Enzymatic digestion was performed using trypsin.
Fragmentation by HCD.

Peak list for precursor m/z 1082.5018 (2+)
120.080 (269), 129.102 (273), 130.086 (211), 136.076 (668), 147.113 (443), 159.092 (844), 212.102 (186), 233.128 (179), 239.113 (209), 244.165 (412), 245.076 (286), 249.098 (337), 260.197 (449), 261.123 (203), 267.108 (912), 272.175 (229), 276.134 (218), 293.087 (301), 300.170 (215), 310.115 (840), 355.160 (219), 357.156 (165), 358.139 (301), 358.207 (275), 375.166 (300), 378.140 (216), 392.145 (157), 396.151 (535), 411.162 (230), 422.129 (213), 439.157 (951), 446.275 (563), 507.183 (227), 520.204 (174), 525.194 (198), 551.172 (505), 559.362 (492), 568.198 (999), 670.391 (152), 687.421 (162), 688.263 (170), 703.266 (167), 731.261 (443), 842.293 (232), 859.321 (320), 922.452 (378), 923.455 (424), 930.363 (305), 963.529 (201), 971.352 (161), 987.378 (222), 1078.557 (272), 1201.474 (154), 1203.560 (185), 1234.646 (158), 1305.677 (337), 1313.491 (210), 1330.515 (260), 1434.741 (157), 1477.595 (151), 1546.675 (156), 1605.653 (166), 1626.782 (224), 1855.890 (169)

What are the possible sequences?
(+43.01)-EHEEYQAGVDEFQLWLK
Confidence: 99%

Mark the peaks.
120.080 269 imm. F
129.102 273 y1-H2O
130.086 211 y1-NH3
136.076 668 imm. Y
147.113 443 y1
159.092 844 imm. W
212.102 186 ?
233.128 179 ?
239.113 209 internal HE-CO
244.165 412 ?
245.076 286 internal DE
249.098 337 internal HE-H2O
260.197 449 y2
261.123 203 ?
267.108 912 internal HE
272.175 229 internal LW-CO
276.134 218 internal FQ
293.087 301 ?
300.170 215 internal LW
310.115 840 b2
355.160 219 ?
357.156 165 ?
358.139 301 ?
358.207 275 ?
375.166 300 ?
378.140 216 internal HEE-H2O
392.145 157 internal DEF
396.151 535 internal HEE
411.162 230 a3
422.129 213 ?
439.157 951 b3
446.275 563 y3
507.183 227 ?
520.204 174 internal DEFQ
525.194 198 ?
551.172 505 ?
559.362 492 y4
568.198 999 b4
670.391 152 y5-NH3
687.421 162 y5
688.263 170 ?
703.266 167 a5
731.261 443 b5
842.293 232 b6-NH3
859.321 320 b6
922.452 378 ?
923.455 424 ?
930.363 305 b7
963.529 201 y7
971.352 161 ?
987.378 222 b8
1078.557 272 y8
1201.474 154 b10
1203.560 185 ?
1234.646 158 y10
1305.677 337 y11
1313.491 210 b11-NH3
1330.515 260 b11
1434.741 157 ?
1477.595 151 b12
1546.675 156 ?
1605.653 166 b13
1626.782 224 ?
1855.890 169 ?

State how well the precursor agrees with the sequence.
The calculated m/z equals 1082.5027; accordingly, the error equals -0.9 ppm.

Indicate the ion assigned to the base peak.
m/z 568.198 corresponds to b4, i.e. the first 4 residues (EHEE), charge 1+.